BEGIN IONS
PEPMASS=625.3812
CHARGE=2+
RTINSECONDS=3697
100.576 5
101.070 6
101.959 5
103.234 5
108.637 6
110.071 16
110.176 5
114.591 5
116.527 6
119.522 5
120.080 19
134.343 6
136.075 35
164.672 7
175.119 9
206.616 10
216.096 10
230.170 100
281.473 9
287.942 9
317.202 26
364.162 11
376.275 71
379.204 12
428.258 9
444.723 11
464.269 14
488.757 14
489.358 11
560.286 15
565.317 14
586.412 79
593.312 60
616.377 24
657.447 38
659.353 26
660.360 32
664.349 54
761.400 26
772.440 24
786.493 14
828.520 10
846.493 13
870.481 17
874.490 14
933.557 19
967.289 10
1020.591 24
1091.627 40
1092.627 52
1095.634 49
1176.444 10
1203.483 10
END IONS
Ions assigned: 376.28 y(1) +K(tmt) | 489.36 y(2) +I | 586.41 y(3) +P | 657.45 y(4) +A | 786.49 y(5) +E | 933.56 y(6) +F | 317.20 b(1) +(tmt)-S | 464.27 b(2) +F | 593.31 b(3) +E | 664.35 b(4) +A | 761.40 b(5) +P | 874.49 b(6) +I | 565.32 a(3) | 846.49 a(6) | 616.38 p-H2O++ | 120.08 imm(F) | 230.17 cleaved tag
Hits:
#1 (tmt)-SFEAPIK(tmt) | 99%
Chemical formula: C53[13C]8H98N10[15N]2O15; Calculated mass: 1248.7484 Da; Mass error: -0.4 ppm; Explained intensity: 53%; Bond coverage: 6 of 6; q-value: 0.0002; Protein match: Histocompatibility minor 13 (HM13, A0ABI8AL70); Taxon: Felis catus; Residues the ladder does not order: none

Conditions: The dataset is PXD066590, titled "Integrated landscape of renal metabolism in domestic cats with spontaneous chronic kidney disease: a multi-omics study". The sample was sourced from Felis catus. The sample: material: kidney medulla. Protein digestion was performed with trypsin. Spectrometer: Orbitrap Fusion Lumos.